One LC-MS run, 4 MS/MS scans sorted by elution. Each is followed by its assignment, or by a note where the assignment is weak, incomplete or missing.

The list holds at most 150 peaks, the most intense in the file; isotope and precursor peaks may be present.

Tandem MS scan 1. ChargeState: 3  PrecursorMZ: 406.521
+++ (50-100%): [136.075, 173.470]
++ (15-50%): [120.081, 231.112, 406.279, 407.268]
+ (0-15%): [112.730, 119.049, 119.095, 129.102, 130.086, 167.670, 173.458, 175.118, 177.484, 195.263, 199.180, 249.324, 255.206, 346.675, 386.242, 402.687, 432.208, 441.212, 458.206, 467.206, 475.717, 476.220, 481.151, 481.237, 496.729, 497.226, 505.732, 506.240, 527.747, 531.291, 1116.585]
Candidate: no confident match

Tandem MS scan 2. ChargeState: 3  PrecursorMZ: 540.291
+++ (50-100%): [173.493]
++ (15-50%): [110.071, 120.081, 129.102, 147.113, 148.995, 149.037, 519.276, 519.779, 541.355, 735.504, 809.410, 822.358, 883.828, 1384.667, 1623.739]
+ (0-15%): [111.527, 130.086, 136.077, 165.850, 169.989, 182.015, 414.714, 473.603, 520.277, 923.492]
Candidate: no reliable match

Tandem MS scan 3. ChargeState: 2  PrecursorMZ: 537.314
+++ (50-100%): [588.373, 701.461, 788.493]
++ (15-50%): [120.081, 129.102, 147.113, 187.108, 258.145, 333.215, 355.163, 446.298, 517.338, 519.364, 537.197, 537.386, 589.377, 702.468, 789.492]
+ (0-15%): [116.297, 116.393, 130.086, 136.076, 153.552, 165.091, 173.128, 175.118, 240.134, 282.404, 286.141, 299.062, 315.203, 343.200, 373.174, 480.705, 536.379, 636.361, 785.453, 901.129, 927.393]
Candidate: GLDSQLISLK - tentative
Ion assignments: 147.11 = y1 | 701.46 = y6 | 788.49 = y7 | 286.14 = b3 | 373.17 = b4 | 129.10 = y1-H2O | 130.09 = y1-NH3 | 355.16 = b4-H2O | 258.15 = a3 | 702.47 = y6 M+1 | 789.49 = y7 M+1

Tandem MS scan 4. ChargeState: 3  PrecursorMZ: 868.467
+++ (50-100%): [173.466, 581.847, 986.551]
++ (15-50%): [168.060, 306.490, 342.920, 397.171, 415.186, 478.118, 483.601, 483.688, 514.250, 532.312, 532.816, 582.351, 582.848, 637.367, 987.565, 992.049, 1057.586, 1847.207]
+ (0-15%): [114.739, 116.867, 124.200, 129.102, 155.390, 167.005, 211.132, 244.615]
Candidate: no confident match

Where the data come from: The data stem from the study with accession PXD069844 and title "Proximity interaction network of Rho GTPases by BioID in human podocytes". Biological source: Homo sapiens. BioID proximity labelling in immortalized human podocytes with BirA-tagged RhoA, Rac1 and Cdc42 baits. Baits cover wild-type, nucleotide-free and constitutively active forms to map interactors of each nucleotide state. Conditions of this sample: material: immortalized podocytes, streptavidin pulldown. enzyme=trypsin. Measured on Orbitrap Fusion.